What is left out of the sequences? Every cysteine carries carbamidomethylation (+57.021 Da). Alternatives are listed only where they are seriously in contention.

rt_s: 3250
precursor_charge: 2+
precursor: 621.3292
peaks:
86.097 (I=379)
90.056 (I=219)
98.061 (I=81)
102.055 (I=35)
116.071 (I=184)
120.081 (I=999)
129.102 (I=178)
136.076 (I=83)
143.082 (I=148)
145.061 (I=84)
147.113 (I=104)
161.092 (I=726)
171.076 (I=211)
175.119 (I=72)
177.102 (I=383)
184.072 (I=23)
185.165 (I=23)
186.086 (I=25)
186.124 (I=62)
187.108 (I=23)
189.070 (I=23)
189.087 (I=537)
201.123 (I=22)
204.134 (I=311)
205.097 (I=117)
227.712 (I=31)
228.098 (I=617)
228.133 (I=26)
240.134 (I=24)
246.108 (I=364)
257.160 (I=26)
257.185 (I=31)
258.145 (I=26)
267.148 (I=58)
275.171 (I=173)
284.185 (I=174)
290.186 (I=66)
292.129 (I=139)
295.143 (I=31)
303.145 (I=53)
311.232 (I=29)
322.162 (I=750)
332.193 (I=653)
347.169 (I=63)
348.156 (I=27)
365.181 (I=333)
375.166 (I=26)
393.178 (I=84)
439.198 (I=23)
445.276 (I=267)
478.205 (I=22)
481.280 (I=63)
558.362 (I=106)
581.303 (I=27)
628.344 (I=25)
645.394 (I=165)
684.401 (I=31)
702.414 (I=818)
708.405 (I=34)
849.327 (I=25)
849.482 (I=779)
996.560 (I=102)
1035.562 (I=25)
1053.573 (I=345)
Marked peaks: y1 at 147.113, y2 at 204.134, y3 at 275.171, y4 at 332.193, y5 at 445.276, y6 at 558.362, y7 at 645.394, y8 at 702.414, y9 at 849.482, y10 at 996.560, y11 at 1053.573, b2 at 189.087, b3 at 246.108, b4 at 393.178, y1-H2O at 129.102, y2-H2O at 186.124, y2-NH3 at 187.108, y3-H2O at 257.160, y3-NH3 at 258.145, y8-H2O at 684.401, y11-H2O at 1035.562, b2-H2O at 171.076, b3-H2O at 228.098, b4-H2O at 375.166, a2 at 161.092, a4 at 365.181, SG internal at 145.061, GF-CO internal at 177.102, GAG internal at 186.086, SL internal at 201.123, GF internal at 205.097, FF-CO internal at 267.148, SGF internal at 292.129, FF internal at 295.143, SGFF internal at 439.198, immonium L/I at 86.097, immonium F at 120.081
Candidates, best first:
* TSGFFGSLLGAGK (0.99)
Modifications: none | Mass error: -1.1 ppm | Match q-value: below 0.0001 | Protein match: TIGR00266 family protein (MXAN_0412, Q1DF90) | Position in protein: 56-68 | Species: Myxococcus xanthus | Measured neutral mass: 1240.644 Da | Stretches of unproven order: T1-S2

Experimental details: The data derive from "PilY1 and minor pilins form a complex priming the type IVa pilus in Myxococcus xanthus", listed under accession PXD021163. The sample was taken from Myxococcus xanthus DK 1622. Recorded for this sample: strain: DK1622 derivative. Protease used: trypsin. Mass spectrometer used: Q Exactive.